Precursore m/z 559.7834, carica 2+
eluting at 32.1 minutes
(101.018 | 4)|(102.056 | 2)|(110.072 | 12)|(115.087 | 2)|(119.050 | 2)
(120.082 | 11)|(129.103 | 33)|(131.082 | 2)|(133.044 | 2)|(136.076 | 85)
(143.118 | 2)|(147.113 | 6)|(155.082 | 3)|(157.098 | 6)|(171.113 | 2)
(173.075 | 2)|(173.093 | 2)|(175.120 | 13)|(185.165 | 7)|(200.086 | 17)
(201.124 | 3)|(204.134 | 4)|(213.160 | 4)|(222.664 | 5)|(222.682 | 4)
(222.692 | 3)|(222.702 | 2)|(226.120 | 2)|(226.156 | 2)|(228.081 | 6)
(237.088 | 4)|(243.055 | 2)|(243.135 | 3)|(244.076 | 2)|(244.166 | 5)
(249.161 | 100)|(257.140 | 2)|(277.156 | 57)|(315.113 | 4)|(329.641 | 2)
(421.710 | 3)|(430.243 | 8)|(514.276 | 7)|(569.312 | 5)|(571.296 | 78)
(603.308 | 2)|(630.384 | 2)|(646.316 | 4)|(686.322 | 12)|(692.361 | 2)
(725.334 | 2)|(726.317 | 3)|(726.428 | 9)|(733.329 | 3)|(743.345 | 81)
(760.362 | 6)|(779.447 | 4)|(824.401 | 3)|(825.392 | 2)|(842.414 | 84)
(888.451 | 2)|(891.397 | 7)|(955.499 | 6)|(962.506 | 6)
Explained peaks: 175.12 y1, 514.28 y4, 571.30 y5, 686.32 y6, 743.35 y7, 842.41 y8, 421.71 y8++, 955.50 y9, 277.16 b2, 725.33 y7-H2O, 726.32 y7-NH3, 824.40 y8-H2O, 825.39 y8-NH3, 249.16 a2, 129.10 internal VG-CO, 155.08 internal GP, 157.10 internal VG, 185.17 internal LV-CO, 213.16 internal LV, 226.12 internal PQ, 136.08 immonium Y
Putative IDs:
  YLVGDGPQNR (very high)
Error: +0.6 ppm | Observed mass: 1117.552 Da | Residues whose order the peaks leave open: P7-N9

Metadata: The biological material was derived from Homo sapiens. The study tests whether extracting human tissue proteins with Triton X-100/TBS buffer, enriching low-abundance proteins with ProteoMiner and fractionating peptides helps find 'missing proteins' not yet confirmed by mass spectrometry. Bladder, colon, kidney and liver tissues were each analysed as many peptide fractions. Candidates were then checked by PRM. Sample details: material: bladder tissue; method: LC-MS/MS, Q Exactive HF. These are HCD spectra.